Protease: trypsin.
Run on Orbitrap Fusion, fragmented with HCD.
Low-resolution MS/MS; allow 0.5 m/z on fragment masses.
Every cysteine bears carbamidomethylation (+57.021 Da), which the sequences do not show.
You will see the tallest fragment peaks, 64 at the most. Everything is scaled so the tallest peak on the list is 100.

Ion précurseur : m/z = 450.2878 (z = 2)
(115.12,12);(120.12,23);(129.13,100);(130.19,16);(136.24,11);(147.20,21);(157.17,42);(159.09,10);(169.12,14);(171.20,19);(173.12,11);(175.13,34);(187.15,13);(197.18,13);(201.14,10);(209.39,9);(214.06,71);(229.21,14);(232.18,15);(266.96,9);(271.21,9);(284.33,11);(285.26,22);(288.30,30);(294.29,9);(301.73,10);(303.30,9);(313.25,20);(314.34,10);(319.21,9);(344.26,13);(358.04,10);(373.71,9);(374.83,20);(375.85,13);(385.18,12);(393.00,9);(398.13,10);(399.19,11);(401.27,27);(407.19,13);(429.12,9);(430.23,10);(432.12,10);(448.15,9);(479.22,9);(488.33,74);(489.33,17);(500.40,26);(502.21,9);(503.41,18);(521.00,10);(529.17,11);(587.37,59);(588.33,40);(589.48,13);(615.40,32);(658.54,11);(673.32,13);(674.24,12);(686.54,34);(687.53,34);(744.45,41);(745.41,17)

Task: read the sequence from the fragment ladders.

The precursor at m/z 450.2878, charge 2+, has a neutral mass of 898.561 Da.

Beginning at water plus a proton (19.018), read the y ions from the C-terminus:
y1 175.13: +156.11 = R
y2 288.30: +113.17 = L/I
y4 488.33: +200.03 = perhaps A + E, or L/I + S, or T + V (order unknown)
y5 587.37: +99.04 = V
y6 686.54: +99.17 = V
Taking the last y ion from MH+ leaves 213.03 = perhaps G + R, or N + V (order unknown)

Start at 1.007 (a proton) and follow the b series from the N-terminus:
b(n) 115.12: +114.11 = a mass that would fit N, or G + G
b(n) 214.06: +98.94 = V
b(n) 313.25: +99.19 = V

These steps get as far as [114.11 Da]VVV[200.03 Da]LR, leaving the gaps open. Leu and Ile weigh the same, so both are written L.

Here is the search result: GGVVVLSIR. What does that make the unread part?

114.11 Da is GG, whose residues add up to 114.043.
200.03 Da is LS, whose residues add up to 200.116.
Whole peptide: calculated 898.560 Da, measured 898.561.

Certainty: firm
Matched peaks:
b2 115.12
y1-H2O 157.17
y1 175.13
b3 214.06
y2-NH3 271.21
y2 288.30
b4 313.25
y4 488.33
y4 13C 489.33
y5 587.37
y6 686.54